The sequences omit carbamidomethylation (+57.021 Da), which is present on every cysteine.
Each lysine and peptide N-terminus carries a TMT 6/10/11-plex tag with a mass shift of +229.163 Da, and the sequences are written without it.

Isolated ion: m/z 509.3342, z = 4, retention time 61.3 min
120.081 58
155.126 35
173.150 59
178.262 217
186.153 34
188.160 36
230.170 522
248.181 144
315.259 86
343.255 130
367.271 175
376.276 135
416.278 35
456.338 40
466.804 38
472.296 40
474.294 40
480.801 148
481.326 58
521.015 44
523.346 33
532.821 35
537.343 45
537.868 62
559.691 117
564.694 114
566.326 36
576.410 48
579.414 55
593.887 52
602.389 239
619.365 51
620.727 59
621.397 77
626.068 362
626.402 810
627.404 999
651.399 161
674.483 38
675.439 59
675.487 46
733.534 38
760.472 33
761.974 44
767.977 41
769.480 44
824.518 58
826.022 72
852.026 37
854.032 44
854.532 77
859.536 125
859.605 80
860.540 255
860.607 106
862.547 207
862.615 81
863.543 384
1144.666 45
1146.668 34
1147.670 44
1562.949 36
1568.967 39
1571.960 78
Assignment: LMKEILDKK (confidence 0.99)
Mods: only the fixed ones; Molecular formula: C82[13C]16H172N16[15N]4O22S; Theoretical neutral mass: 2033.3094 Da; Matched intensity: 27%; Cleavages seen: 8 of 8; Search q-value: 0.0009; Order not shown by the fragments: none
Identified fragments: [(230.170, "whole tag"), (315.259, "a1"), (343.255, "b1"), (367.271, "y2(2+)"), (376.276, "y1"), (416.278, "b3(2+)"), (474.294, "b2"), (480.801, "b4(2+)"), (481.326, "y4(2+)"), (521.015, "y7(3+)"), (537.343, "b5(2+)"), (537.868, "y5(2+)"), (564.694, "y8(3+)"), (593.887, "b6(2+)"), (602.389, "y6(2+)"), (651.399, "b7(2+)"), (733.534, "y2")]

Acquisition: Source species: Cricetulus griseus. Enzyme: trypsin. Recorded with HCD fragmentation (instrument: Orbitrap Fusion Lumos).